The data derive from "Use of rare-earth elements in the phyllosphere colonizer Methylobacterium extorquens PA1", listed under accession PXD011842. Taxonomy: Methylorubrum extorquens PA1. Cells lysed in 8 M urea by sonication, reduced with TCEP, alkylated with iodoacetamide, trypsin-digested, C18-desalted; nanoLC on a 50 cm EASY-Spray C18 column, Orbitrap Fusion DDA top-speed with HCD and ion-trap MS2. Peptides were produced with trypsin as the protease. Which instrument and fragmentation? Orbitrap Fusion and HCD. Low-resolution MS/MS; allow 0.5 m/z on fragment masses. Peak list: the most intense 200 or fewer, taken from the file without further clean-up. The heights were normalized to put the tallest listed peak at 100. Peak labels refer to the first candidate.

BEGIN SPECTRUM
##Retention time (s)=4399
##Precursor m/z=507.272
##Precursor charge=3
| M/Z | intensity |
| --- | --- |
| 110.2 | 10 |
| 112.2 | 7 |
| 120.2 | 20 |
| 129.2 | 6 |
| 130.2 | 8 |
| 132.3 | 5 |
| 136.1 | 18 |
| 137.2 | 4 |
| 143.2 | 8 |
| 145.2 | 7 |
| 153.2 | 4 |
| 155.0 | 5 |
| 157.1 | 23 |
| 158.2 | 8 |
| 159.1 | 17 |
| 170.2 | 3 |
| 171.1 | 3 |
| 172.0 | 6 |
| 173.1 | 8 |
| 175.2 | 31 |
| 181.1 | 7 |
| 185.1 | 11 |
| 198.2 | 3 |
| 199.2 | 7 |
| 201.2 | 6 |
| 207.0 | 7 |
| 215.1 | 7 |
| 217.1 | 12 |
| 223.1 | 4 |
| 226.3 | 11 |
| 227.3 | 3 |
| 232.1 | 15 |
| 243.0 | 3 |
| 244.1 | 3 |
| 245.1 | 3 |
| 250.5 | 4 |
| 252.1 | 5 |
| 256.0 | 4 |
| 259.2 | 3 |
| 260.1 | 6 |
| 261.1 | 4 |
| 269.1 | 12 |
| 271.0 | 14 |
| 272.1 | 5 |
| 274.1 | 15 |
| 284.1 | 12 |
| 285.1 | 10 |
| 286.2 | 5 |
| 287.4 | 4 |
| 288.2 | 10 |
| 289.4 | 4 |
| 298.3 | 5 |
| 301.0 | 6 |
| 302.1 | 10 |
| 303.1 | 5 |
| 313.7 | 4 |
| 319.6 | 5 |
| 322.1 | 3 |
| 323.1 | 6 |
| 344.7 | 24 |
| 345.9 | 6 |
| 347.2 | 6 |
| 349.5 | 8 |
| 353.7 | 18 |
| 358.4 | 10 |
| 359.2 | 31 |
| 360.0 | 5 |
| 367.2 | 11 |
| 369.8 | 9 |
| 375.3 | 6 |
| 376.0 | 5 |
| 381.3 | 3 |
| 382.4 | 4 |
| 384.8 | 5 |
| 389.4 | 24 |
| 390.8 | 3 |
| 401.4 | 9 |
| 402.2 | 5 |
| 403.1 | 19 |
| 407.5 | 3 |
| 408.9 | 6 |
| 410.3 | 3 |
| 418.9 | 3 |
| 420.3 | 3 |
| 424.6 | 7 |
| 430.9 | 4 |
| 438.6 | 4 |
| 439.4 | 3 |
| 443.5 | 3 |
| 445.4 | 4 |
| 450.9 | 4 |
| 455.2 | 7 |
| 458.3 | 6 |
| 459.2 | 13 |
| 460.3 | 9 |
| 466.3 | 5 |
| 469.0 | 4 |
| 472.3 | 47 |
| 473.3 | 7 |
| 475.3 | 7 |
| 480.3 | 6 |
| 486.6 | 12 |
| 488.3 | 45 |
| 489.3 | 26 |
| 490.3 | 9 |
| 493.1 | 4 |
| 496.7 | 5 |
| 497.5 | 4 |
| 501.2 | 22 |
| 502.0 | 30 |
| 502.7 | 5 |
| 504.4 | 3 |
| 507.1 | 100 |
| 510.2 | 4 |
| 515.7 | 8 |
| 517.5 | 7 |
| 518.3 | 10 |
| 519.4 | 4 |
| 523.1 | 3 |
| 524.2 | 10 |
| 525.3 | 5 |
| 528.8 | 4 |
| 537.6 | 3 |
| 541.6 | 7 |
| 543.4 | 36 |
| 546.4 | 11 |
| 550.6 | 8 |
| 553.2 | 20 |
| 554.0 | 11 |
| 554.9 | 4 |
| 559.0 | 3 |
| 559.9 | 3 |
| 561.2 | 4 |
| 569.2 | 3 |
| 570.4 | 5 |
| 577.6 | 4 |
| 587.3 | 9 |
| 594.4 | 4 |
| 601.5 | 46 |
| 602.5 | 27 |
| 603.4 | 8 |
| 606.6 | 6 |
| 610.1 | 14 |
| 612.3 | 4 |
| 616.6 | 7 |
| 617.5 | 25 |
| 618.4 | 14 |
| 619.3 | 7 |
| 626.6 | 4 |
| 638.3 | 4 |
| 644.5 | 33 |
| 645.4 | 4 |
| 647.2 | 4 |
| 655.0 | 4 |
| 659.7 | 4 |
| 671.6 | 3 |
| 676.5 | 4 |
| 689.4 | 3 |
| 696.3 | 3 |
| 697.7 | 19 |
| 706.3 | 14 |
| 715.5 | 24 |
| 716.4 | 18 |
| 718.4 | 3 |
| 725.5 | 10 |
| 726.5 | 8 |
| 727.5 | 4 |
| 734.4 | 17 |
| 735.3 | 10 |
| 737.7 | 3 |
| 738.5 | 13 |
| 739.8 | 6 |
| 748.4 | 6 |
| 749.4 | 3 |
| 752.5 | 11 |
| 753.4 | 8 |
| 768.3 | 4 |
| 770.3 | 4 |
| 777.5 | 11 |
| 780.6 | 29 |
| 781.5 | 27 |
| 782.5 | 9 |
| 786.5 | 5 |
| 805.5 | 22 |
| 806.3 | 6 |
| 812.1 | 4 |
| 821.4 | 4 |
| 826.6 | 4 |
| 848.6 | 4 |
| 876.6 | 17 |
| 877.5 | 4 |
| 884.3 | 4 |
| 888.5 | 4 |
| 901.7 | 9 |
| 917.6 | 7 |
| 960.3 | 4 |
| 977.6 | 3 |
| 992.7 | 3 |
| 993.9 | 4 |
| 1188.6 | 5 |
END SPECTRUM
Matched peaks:
  175.2 y1+
  288.2 y2+
  359.2 y3+
  472.3 y4+
  543.4 y5+
  644.5 y6+
  715.5 y7+
  358.4 y7++
  786.5 y8+
  401.4 b3+
  587.3 b4+
  734.4 b5+
  805.5 b6+
  403.1 b6++
  876.6 b7+
  977.6 b8+
  157.1 y1-H2O+
  120.2 imm F
  159.1 imm W
  360.0 y3+ 13C
  473.3 y4+ 13C
  645.4 y6+ 13C
  735.3 b5+ 13C
  806.3 b6+ 13C
  877.5 b7+ 13C
Call: ERDWFAATALALR 0.99
Mods: none; Calculated mass: 1518.7943 Da; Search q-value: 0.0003; Protein: Alpha-1,4 glucan phosphorylase (glgP, A0A2N9AT72); Neutral mass: 1518.794 Da; Residues the ladder does not order: E1-D3